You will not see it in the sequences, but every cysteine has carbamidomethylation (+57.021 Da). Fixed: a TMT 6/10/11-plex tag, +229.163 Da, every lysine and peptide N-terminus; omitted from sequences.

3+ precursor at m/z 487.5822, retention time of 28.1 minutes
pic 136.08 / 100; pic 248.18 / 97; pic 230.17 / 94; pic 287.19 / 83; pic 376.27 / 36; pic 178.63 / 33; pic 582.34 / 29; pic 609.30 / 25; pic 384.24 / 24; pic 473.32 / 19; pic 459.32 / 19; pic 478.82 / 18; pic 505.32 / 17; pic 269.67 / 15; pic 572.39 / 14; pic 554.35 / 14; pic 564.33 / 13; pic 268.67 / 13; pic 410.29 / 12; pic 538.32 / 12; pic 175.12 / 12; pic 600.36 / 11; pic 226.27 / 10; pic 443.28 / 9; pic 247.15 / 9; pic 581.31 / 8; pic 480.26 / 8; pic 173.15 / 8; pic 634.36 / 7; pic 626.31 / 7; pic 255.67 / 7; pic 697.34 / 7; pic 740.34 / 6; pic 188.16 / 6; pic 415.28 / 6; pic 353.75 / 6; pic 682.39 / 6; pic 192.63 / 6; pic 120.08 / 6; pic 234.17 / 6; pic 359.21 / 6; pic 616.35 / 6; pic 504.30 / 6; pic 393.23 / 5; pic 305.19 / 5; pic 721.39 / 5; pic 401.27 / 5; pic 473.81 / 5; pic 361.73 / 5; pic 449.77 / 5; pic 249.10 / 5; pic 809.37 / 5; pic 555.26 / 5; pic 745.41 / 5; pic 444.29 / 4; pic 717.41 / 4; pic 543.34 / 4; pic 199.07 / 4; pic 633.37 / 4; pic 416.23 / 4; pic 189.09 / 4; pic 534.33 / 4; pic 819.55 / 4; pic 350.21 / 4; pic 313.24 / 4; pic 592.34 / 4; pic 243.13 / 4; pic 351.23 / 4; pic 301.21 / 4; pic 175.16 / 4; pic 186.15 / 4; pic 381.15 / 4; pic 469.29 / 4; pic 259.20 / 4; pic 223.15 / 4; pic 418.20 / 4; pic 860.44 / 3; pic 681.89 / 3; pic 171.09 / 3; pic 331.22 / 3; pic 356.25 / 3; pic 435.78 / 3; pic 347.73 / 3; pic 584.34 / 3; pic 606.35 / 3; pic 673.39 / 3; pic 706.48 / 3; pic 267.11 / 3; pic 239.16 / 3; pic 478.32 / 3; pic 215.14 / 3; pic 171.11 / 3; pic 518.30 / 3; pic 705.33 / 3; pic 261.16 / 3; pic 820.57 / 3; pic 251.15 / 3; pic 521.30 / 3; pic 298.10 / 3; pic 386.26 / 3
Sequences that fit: {"YSEMSEEK": "very strong"}
PTMs: only the fixed ones
Chemical formula: C57[13C]8H103N11[15N]2O22S
Calculated mass: 1459.7270 Da
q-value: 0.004
Residues the ladder does not order: none
Fragment matches: 376.27 is y_1, 505.32 is y_2, 634.36 is y_3, 721.39 is y_4, 393.23 is b_1, 480.26 is b_2, 609.30 is b_3, 740.34 is b_4, 616.35 is y_3-H2O, 418.20 is y_5-NH3++, 809.37 is b_5-H2O, 581.31 is a_3, 136.08 is imm Y, 230.17 is whole tag

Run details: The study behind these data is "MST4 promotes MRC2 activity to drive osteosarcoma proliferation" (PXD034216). Species sampled: Homo sapiens. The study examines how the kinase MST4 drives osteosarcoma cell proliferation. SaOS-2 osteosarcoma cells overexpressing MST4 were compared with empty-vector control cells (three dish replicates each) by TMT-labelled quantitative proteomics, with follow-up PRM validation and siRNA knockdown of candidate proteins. Experimental condition: strain: SaOS-2; material: osteosarcoma cells; tmt mix: MST4 overexpression and empty vector control, three replicates each. Proteins were subjected to digestion with trypsin. The instrument in this experiment was Orbitrap Fusion; ions were fragmented by HCD.